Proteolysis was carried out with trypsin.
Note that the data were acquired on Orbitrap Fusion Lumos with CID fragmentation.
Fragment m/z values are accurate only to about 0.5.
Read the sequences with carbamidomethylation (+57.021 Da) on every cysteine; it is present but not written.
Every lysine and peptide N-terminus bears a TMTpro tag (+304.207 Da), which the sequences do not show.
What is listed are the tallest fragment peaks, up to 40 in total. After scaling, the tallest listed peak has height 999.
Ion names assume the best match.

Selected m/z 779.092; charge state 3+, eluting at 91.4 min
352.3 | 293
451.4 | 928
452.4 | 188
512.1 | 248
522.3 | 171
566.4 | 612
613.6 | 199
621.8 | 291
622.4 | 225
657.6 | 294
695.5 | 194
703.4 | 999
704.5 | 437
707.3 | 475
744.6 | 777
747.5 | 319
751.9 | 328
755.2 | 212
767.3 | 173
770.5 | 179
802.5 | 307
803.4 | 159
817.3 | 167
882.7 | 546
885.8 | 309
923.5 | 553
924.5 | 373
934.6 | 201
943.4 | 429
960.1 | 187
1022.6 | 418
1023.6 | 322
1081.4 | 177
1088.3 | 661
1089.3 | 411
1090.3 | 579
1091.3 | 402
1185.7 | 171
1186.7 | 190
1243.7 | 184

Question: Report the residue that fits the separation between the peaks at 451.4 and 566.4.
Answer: Measured gap 115.0 versus residue mass 115.0: a match to aspartate (D).

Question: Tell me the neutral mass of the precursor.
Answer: 2334.254 Da, where the mass equals 3 times (m/z − 1.00728).

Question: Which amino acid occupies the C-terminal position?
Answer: K = lysine.

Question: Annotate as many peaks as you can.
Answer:
ion	m/z
y1	451.4
y2	566.4
y3	703.4
y3 2+	352.3
y4	802.5
y8 2+	657.6
y9 2+	707.3
b3	695.5
b5	923.5
b6	1022.6
b6 2+	512.1
b7	1185.7
b8 2+	621.8
b10 2+	767.3
b11 2+	817.3
b12 2+	885.8
b13 2+	943.4
y1 M+1	452.4
y3 M+1	704.5
y4 M+1	803.4
b5 M+1	924.5
b6 M+1	1023.6

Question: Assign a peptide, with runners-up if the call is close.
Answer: LYNLDVYGYQVHDK
Assignment confidence: 99%
Alternatives: none

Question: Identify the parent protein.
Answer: Glucosidase, alpha; neutral C (Ganc, D4A7G5), residues 247 to 260.

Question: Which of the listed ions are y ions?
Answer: y1, y2, y3, y4, y8 and y9.

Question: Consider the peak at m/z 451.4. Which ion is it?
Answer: The m/z 451.4 peak is y1, meaning the last residue (K), charge 1+.

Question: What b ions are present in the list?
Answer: b3, b5, b6, b7, b8, b10, b11, b12 and b13.